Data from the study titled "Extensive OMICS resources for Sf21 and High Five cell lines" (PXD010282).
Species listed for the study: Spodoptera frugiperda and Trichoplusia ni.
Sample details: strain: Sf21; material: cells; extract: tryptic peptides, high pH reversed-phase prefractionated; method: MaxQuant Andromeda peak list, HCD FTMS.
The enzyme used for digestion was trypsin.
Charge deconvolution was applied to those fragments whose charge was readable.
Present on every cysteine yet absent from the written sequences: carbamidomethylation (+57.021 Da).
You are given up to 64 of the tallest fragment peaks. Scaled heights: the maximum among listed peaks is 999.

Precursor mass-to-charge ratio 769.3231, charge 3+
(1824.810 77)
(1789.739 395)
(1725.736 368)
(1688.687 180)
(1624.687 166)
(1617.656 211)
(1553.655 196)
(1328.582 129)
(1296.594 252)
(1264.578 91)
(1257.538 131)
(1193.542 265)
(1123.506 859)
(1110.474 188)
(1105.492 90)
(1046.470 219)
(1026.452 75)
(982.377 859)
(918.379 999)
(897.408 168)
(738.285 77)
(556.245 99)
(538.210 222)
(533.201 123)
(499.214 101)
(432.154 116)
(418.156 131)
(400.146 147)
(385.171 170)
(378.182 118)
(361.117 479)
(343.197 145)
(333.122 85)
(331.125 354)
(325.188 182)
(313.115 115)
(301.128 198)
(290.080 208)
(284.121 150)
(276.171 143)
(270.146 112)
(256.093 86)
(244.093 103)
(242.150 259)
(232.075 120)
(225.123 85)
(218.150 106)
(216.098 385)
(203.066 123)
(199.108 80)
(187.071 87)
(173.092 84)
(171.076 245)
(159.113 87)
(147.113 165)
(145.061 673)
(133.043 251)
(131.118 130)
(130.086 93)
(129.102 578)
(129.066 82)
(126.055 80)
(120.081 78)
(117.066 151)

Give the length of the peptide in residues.
Residue count: 21.

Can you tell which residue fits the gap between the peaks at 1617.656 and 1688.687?
Taking the difference yields 71.031, in agreement with alanine (A), residue mass 71.037.

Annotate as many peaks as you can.
147.113 is y(1) +K, 218.150 is y(2) +A, 378.182 is y(3) +C, 538.210 is y(4) +C, 738.285 is y(6) +AE, 982.377 is y(8) +PM(+15.99), 1110.474 is y(9) +K, 1257.538 is y(10) +F, 1328.582 is y(11) +A, 1617.656 is y(13) +CE, 1688.687 is y(14) +A, 1789.739 is y(15) +T, 145.061 is b(2) +SG, 216.098 is b(3) +A, 331.125 is b(4) +D, 418.156 is b(5) +S, 129.102 is y(1)-H2O, 130.086 is y(1)-NH3, 918.379 is y(8)-CH4SO, 1046.470 is y(9)-CH4SO, 1193.542 is y(10)-CH4SO, 1264.578 is y(11)-CH4SO, 1553.655 is y(13)-CH4SO, 1624.687 is y(14)-CH4SO, 1725.736 is y(15)-CH4SO, 1824.810 is y(16)-CH4SO, 313.115 is b(4)-H2O, 400.146 is b(5)-H2O, 499.214 is b(6)-H2O, 117.066 is a(2), 244.093 is int. GAD, 333.122 is int. TAC, 361.117 is int. ACE, 432.154 is int. ACEA, 120.081 is immonium F, 133.043 is immonium C(cam)

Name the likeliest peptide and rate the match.
SGADSVTACEAFKPM(+15.99)AECCAK (confident, 99%)

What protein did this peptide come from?
Protein arginine N-methyltransferase 7 (SFRICE_000823, A0A2H1WKU8, Spodoptera frugiperda), residues 85 to 105; the same sequence is also encoded elsewhere (other genes: 1).

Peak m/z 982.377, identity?
m/z 982.377 is identified as y(8), representing the last 8 residues (PMAECCAK), charge 1+.